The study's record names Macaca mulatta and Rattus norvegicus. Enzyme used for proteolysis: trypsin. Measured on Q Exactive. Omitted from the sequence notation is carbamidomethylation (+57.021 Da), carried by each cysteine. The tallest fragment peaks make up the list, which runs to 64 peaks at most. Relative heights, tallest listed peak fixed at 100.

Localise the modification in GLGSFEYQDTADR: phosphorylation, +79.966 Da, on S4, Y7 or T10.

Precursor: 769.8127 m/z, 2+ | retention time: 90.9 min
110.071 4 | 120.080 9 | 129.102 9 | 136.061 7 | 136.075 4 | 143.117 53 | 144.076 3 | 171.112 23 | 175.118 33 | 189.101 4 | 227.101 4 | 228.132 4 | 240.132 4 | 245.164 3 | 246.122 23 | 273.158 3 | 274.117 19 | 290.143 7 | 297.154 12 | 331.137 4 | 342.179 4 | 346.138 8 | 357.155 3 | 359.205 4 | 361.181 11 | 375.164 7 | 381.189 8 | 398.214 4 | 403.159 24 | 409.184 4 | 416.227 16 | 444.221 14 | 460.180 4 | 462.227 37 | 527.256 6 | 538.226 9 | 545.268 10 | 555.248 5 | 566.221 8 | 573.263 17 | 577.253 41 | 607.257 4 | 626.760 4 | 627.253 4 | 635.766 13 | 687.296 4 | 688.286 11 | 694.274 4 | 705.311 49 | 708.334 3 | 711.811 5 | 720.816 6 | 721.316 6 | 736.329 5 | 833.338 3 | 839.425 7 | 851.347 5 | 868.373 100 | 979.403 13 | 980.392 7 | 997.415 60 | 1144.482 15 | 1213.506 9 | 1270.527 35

So it is S4: GLGS[+79.9663]FEYQDTADR. There is a fit between y7+ at 868.373, y8+ at 997.415 and y9+ at 1144.482 and S4, and none between y7+ at 868.373, y8+ at 997.415 and y9+ at 1144.482 and Y7. The ions y5+ at 577.253, y6+ at 705.311 and y7+ at 868.373 fit S4 and not T10.

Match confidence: near certain
Matched peaks:
868.373 y7+
997.415 y8+
143.117 a2+
705.311 y6+
577.253 y5+
462.227 y4+
1270.527 y11-H3PO4+
175.118 y1+
171.112 b2+
573.263 b6-H3PO4+
1144.482 y9+
444.221 b5-H3PO4+
635.766 y11-H3PO4++
979.403 b9-H3PO4+
297.154 b4-H3PO4+
361.181 y3+
688.286 y6-NH3+
120.080 immonium F
1213.506 y10-H3PO4+
980.392 y8-NH3+
290.143 y2+
721.316 precursor-H3PO4++ iso1
720.816 precursor-H3PO4++
736.329 b7-H3PO4+
851.347 y7-NH3+
687.296 y6-H2O+
136.075 immonium Y
228.132 b3+
607.257 y10-H3PO4++